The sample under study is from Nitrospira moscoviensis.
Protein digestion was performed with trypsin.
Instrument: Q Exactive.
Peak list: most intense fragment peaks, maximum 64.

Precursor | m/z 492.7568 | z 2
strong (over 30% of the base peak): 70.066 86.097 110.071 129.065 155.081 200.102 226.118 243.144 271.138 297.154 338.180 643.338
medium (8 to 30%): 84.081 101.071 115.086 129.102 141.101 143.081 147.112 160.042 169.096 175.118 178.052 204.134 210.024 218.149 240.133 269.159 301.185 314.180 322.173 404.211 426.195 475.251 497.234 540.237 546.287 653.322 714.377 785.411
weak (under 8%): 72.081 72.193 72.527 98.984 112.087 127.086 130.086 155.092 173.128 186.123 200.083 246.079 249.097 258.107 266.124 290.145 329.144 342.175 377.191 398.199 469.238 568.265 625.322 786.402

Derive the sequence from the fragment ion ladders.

Converting the precursor at m/z 492.7568 (2+) to neutral mass gives 983.499 Da.

y series from the C-terminal end, starting value H2O + H+ (19.018):
y1 147.112: +128.094 = K
y2 218.149: +71.037 = A
y? 404.211: +186.062 = possibly W, or A + D, or E + G (order not shown)
y? 475.251: +71.040 = A
y? 546.287: +71.036 = A
y? 643.338: +97.051 = P
y? 714.377: +71.039 = A
y? 785.411: +71.034 = A
Mass difference, last y ion to MH+: 199.10 = possibly A + Q (order not shown)

b series, read from the N-terminus, starting from a proton (1.007):
b? 129.065: +128.058 = possibly Q, or A + G (order not shown)
b? 200.102: +71.037 = A
b? 271.138: +71.036 = A
b? 342.175: +71.037 = A

Reading, N- to C-terminus: [gap 128.058]AAAPAA[gap 186.062]AK (unresolved stretches are given as masses).

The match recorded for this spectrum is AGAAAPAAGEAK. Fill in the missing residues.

Gap 128.058 -> AG (128.059)
Gap 186.062 -> GE (186.064)
Calculated mass 983.504 Da; observed 983.499 Da.

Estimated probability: 0.99
Fragment assignments:
70.066 immonium P
84.081 immonium K-17
101.071 a2
115.086 internal AA-28
129.065 b2
129.102 y1-18
130.086 y1-17
141.101 internal AP-28
143.081 internal AA
147.112 y1
169.096 internal AP
200.102 b3
218.149 y2
240.133 internal AAP
243.144 a4
258.107 internal AGE
271.138 b4
297.154 internal PAAG
314.180 a5
322.173 y7^2
329.144 internal AAGE
342.175 b5
404.211 y4
426.195 internal PAAGE
475.251 y5
497.234 internal PAAGEA
546.287 y6
625.322 y7-18
643.338 y7
714.377 y8
785.411 y9